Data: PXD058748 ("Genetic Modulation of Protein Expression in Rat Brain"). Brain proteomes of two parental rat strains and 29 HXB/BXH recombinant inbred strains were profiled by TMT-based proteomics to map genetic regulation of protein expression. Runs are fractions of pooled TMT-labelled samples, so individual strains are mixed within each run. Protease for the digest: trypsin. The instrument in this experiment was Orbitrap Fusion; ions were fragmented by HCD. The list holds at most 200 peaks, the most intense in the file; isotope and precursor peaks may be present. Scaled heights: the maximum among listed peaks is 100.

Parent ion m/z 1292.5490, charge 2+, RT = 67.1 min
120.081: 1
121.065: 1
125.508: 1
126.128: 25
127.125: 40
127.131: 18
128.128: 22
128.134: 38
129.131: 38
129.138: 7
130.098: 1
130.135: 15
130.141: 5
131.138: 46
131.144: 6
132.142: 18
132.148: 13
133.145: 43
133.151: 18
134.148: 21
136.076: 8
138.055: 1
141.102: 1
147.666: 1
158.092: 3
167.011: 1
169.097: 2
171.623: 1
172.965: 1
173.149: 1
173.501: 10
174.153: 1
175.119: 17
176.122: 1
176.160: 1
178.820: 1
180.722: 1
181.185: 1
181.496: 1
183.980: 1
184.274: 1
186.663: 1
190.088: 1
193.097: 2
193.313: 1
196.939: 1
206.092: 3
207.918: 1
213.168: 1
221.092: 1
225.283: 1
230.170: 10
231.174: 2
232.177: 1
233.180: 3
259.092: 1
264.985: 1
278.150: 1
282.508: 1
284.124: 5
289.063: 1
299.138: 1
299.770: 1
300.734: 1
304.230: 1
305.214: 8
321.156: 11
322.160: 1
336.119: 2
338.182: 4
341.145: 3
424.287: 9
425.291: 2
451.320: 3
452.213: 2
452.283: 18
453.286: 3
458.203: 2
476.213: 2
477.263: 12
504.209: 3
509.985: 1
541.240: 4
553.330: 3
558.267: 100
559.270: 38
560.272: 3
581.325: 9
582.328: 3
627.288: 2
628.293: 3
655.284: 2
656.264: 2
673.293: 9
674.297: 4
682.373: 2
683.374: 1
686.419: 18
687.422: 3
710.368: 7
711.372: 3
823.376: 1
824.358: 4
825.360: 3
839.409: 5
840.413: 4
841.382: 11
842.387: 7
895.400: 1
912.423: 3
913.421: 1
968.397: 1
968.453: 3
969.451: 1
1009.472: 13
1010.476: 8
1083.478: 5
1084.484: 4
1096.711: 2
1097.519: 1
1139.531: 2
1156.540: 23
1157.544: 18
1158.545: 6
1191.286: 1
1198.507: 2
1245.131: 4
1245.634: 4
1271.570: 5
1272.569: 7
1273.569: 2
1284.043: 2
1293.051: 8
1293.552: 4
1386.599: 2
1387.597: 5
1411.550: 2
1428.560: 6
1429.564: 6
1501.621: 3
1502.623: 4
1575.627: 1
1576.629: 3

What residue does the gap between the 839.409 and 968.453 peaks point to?
Spacing 129.044 -> glutamate (E), residue mass 129.043.

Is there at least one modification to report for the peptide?
The answer is yes: a TMTpro tag on the N-terminus.

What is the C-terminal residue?
R = arginine.

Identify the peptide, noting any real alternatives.
(tmtpro)-FEEEEDDDDFPAPADGYYR - almost certain, 99%

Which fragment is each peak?
120.081 is imm(F), 126.128 is tag reporter, 127.125 is tag reporter, 127.131 is tag reporter, 128.128 is tag reporter, 128.134 is tag reporter, 129.131 is tag reporter, 129.138 is tag reporter, 130.135 is tag reporter, 130.141 is tag reporter, 131.138 is tag reporter, 131.144 is tag reporter, 132.142 is tag reporter, 132.148 is tag reporter, 133.145 is tag reporter, 133.151 is tag reporter, 134.148 is tag reporter, 136.076 is imm(Y), 141.102 is int(PA-CO), 158.092 is y1-NH3+, 169.097 is int(PA), 175.119 is y1+, 176.122 is y1+ M+1, 193.097 is int(GY-CO), 221.092 is int(GY), 259.092 is int(EE), 284.124 is int(PAD), 305.214 is cleaved tag, 321.156 is y2-NH3+, 322.160 is y2-NH3+ M+1, 336.119 is int(DGY), 338.182 is y2+, 341.145 is int(PADG), 424.287 is a1+, 425.291 is a1+ M+1, 452.213 is int(PAPAD), 452.283 is b1+, 453.286 is b1+ M+1, 504.209 is int(PADGY), 541.240 is y4-NH3+, 553.330 is a2+, 558.267 is y4+, 559.270 is y4+ M+1, 560.272 is y4+ M+2, 581.325 is b2+, 582.328 is b2+ M+1, 627.288 is y11-H2O++, 655.284 is y5-H2O+, 656.264 is y5-NH3+, 673.293 is y5+, 674.297 is y5+ M+1, 682.373 is a3+, 683.374 is a3+ M+1, 710.368 is b3+, 711.372 is b3+ M+1, 823.376 is y7-H2O+, 824.358 is y7-NH3+, 825.360 is y7-NH3+ M+1, 839.409 is b4+, 840.413 is b4+ M+1, 841.382 is y7+, 842.387 is y7+ M+1, 895.400 is y8-NH3+, 912.423 is y8+, 913.421 is y8+ M+1, 968.453 is b5+, 969.451 is b5+ M+1, 1009.472 is y9+, 1010.476 is y9+ M+1, 1083.478 is b6+, 1084.484 is b6+ M+1, 1156.540 is y10+, 1157.544 is y10+ M+1, 1158.545 is y10+ M+2, 1198.507 is b7+, 1271.570 is y11+, 1272.569 is y11+ M+1, 1273.569 is y11+ M+2, 1284.043 is precursor-NH3++, 1386.599 is y12+, 1428.560 is b9+, 1429.564 is b9+ M+1, 1501.621 is y13+, 1502.623 is y13+ M+1, 1575.627 is b10+

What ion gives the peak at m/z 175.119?
Assignment for m/z 175.119: y1+, i.e. the last residue (R), charge 1+.

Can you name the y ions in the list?
y1, y2, y4, y5, y7, y8, y9, y10, y11, y12 and y13.

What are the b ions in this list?
b1, b2, b3, b4, b5, b6, b7, b9 and b10.